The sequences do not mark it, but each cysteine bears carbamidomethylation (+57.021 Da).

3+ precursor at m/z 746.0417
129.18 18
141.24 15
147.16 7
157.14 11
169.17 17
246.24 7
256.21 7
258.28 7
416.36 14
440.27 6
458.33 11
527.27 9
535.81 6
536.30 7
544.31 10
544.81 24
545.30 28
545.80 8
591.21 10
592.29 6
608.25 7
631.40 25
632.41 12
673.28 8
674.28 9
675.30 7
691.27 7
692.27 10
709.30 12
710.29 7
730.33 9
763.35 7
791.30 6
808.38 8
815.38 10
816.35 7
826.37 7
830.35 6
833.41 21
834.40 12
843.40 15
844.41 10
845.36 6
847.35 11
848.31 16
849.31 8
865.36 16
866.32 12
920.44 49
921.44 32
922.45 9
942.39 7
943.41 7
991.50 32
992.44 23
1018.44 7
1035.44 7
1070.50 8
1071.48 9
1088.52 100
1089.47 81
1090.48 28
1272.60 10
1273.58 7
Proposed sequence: GVTSGYDNAVALPASSDSQGLVK (near certain, 99%)
Mass error: +0.6 ppm
Bonds covered: 14 of 22
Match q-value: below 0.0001
Species: Trichodesmium erythraeum
Observed mass: 2235.103 Da
Residues whose order the peaks leave open: G1-V2, S4-A9, S16-D17, G20-L21
Peak labels: 129.18 (a2+ or y1-H2O+), 147.16 (y1+), 157.14 (b2+), 246.24 (y2+), 258.28 (b3+), 416.36 (y4+), 527.27 (y5-NH3+), 535.81 (y11-H2O++), 544.31 (y5+), 544.81 (y11++), 631.40 (y6+), 632.41 (y6+ isotope), 815.38 (y8-H2O+), 833.41 (y8+), 834.40 (y8+ isotope), 847.35 (b9-H2O+ or b18++), 848.31 (b9-NH3+), 849.31 (b9-NH3+ isotope), 865.36 (b9+), 920.44 (y9+), 921.44 (y9+ isotope), 991.50 (y10+), 992.44 (y10+ isotope), 1018.44 (b11-NH3+), 1035.44 (b11+), 1070.50 (y11-H2O+), 1071.48 (y11-NH3+), 1088.52 (y11+), 1089.47 (y11+ isotope), 1272.60 (y13+), 1273.58 (y13+ isotope)

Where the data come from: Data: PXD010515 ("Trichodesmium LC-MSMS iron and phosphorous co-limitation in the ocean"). Sampled organism(s): Trichodesmium erythraeum IMS101. Recorded for this sample: strain: IMS101. Proteins were proteolysed with trypsin. Spectra were acquired on Orbitrap Fusion. Fragment tolerance: 0.5 m/z.